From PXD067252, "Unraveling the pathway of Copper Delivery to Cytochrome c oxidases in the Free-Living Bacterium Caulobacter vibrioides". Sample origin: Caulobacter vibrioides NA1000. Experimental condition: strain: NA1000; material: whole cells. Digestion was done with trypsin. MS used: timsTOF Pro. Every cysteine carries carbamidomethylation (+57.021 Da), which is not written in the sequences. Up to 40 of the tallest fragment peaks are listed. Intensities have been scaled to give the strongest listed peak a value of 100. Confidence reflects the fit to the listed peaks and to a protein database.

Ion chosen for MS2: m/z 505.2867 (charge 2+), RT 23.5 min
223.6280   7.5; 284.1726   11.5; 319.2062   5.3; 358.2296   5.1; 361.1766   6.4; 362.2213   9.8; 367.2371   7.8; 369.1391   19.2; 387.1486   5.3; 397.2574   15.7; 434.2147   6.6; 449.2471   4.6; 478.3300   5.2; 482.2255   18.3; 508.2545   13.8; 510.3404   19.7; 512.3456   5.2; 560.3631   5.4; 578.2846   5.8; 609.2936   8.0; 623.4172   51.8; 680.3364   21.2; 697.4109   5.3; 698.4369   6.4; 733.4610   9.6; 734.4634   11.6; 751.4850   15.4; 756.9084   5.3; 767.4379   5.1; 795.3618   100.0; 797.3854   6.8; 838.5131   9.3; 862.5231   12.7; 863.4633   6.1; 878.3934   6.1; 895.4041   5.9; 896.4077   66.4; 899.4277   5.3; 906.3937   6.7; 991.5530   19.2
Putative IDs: {"EEQLLLHK": "secure"}
Modified residues: none
Calculated monoisotopic mass: 1008.5604 Da
Mass error: -1.5 ppm
Matched intensity: 33%
Bonds covered: 6 of 7
Source protein: Uncharacterized protein (CCNA_00318, A0A0H3C499)
Protein positions: 109-116
Taxon: Caulobacter vibrioides
Precursor neutral mass: 1008.559 Da
Fragment ions:
223.6280   7.5 <?>; 284.1726   11.5 <y2>; 319.2062   5.3 <?>; 358.2296   5.1 <?>; 361.1766   6.4 <?>; 362.2213   9.8 <?>; 367.2371   7.8 <?>; 369.1391   19.2 <b3-H2O>; 387.1486   5.3 <b3>; 397.2574   15.7 <y3>; 434.2147   6.6 <?>; 449.2471   4.6 <?>; 478.3300   5.2 <?>; 482.2255   18.3 <b4-H2O>; 508.2545   13.8 <?>; 510.3404   19.7 <y4>; 512.3456   5.2 <?>; 560.3631   5.4 <?>; 578.2846   5.8 <?>; 609.2936   8.0 <?>; 623.4172   51.8 <y5>; 680.3364   21.2 <?>; 697.4109   5.3 <?>; 698.4369   6.4 <?>; 733.4610   9.6 <?>; 734.4634   11.6 <y6-NH3>; 751.4850   15.4 <y6>; 756.9084   5.3 <?>; 767.4379   5.1 <?>; 795.3618   100.0 <?>; 797.3854   6.8 <?>; 838.5131   9.3 <?>; 862.5231   12.7 <y7-H2O>; 863.4633   6.1 <b7>; 878.3934   6.1 <?>; 895.4041   5.9 <?>; 896.4077   66.4 <?>; 899.4277   5.3 <?>; 906.3937   6.7 <?>; 991.5530   19.2 <?>
Apparently also in the isolation window: LTDATFADR [z=2] - y4 508.2545, y6 680.3364, y7 795.3618, y8 896.4077